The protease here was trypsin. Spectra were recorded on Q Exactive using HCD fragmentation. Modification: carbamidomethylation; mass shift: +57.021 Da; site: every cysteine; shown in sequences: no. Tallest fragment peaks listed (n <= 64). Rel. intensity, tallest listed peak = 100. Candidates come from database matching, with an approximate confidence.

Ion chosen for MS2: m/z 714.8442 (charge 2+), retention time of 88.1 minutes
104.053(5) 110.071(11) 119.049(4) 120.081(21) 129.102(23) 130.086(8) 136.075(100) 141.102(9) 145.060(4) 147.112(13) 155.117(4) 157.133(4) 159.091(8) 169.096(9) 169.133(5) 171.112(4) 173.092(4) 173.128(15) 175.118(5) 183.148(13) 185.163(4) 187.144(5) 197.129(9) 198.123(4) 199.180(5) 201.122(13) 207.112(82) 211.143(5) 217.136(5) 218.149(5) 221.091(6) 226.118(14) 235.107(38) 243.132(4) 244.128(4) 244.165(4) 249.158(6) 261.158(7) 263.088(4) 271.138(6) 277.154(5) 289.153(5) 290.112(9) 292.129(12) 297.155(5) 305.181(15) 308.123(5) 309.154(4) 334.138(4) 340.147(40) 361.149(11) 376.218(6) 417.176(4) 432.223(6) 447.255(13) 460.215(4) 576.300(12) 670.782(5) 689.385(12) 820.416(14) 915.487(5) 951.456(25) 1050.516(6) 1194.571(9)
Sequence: AYGSVMMLEAASAK
How sure: 60%
Alternatives: AYGSVMMIEAASAK, probability 40%
Precursor neutral mass: 1427.674 Da
Peak identities, taking the likeliest candidate: y1 +K = 147.112; y2 +A = 218.149; y3 +S = 305.181; y4 +A = 376.218; y5 +A = 447.255; y6 +E = 576.300; y7 +L = 689.385; y8 +M = 820.416; y9 +M = 951.456; y12 +GSV = 1194.571; b2 +AY = 235.107; b3 +G = 292.129; y1-H2O = 129.102; y1-NH3 = 130.086; y2-NH3 = 201.122; b4-H2O = 361.149; b5-H2O = 460.215; a2 = 207.112; int. GS = 145.060; int. YG = 221.091; int. GSV-H2O = 226.118; int. LE = 243.132; int. GSV = 244.128; int. MM = 263.088; int. YGS-H2O = 290.112; int. YGS = 308.123; imm(M) = 104.053; imm(Y) = 136.075